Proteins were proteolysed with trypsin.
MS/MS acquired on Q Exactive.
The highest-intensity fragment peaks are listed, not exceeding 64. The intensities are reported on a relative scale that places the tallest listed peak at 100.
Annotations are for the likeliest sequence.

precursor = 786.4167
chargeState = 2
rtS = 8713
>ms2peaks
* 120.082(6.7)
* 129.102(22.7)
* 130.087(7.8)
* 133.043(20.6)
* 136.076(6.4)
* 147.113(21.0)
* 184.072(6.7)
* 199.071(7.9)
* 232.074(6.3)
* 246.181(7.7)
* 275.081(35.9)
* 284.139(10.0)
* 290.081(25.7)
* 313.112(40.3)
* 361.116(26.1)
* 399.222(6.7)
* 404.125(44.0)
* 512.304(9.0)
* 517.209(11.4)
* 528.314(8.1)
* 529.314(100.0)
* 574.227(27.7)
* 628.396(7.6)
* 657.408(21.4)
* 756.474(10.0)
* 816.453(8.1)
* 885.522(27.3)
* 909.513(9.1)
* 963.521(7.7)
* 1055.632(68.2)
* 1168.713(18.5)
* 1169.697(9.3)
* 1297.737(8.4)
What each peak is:
* 129.102 = y1-H2O
* 130.087 = y1-NH3
* 133.043 = immonium C(cam)
* 147.113 = y1
* 246.181 = y2
* 275.081 = b2
* 284.139 = internal PW
* 290.081 = internal C(cam)E
* 399.222 = internal GLEV
* 404.125 = b3
* 517.209 = b4
* 528.314 = y9++
* 529.314 = y4
* 574.227 = b5
* 657.408 = y5
* 756.474 = y6
* 885.522 = y7
* 1055.632 = y9
* 1168.713 = y10
* 1297.737 = y11
Best hit: (carb)-AC(cam)ELGLEVKPWVK
ID confidence: 90%
Elemental formula: C71H114N18O20S | Intensity explained: 77% | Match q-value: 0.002 | Precursor neutral mass: 1570.819 Da